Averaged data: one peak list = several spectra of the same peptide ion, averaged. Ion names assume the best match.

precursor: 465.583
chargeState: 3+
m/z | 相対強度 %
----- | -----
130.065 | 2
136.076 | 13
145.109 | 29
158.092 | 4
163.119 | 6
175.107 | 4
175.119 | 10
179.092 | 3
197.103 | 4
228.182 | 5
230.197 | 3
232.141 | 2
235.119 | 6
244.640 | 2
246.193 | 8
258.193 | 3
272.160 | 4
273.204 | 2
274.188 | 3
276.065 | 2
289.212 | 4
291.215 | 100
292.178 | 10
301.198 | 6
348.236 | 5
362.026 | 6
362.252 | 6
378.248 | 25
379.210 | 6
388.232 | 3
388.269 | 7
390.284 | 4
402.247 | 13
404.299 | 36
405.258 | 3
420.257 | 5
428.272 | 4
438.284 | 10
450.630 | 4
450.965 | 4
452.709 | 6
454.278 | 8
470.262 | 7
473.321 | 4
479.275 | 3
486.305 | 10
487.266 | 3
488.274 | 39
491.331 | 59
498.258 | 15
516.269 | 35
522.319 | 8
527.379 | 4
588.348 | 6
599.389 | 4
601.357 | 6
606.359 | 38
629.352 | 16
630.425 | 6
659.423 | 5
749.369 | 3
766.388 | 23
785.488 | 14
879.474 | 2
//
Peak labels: 145.109 [cleaved tag], 273.204 [y1-H2O], 274.188 [y1-NH3], 276.065 [internal C(+57.02)D], 291.215 [y1], 292.178 [b1], 379.210 [b2], 404.299 [y2], 452.709 [b6^2+], 473.321 [y3-H2O], 488.274 [a3], 491.331 [y3], 498.258 [b3-H2O], 516.269 [b3], 588.348 [y4-H2O], 601.357 [a4], 606.359 [y4], 629.352 [b4], 749.369 [y5-NH3], 766.388 [y5], 879.474 [y6]
Best hit: (+144.10)-FSHLC(+57.02)DSLK(+144.10)
Confidence: 0.99
Runners-up: n/a
Intensity explained: 63%

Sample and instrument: In terms of species, the sample is from Plasmodium falciparum. Peptide fragmentation: HCD.